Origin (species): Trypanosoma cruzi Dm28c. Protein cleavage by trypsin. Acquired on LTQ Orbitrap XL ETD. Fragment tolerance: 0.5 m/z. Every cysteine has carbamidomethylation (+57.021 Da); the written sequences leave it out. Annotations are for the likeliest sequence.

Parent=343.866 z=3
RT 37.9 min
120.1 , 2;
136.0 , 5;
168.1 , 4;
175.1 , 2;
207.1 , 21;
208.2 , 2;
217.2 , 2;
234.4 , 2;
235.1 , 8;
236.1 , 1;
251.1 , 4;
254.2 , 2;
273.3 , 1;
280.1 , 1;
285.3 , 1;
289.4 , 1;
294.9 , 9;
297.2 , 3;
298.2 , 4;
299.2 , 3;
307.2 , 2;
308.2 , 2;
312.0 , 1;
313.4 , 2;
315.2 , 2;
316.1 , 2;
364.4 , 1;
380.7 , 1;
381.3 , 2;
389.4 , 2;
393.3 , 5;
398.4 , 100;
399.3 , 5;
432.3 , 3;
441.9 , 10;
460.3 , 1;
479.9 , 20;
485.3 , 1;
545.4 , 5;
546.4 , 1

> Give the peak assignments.
- Y immonium, 136.0
- a2, 207.1
- b2, 235.1
- y3-H2O, 315.2
- y7-H2O²⁺, 389.4
- y7²⁺, 398.4
- y4, 432.3
- y8²⁺, 479.9
- y5, 545.4
- y5 isotope, 546.4

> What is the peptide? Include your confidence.
AYLHLVGTR
Est. probability: 0.98
Not ruled out: n/a

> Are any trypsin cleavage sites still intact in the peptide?
Missed sites: 0.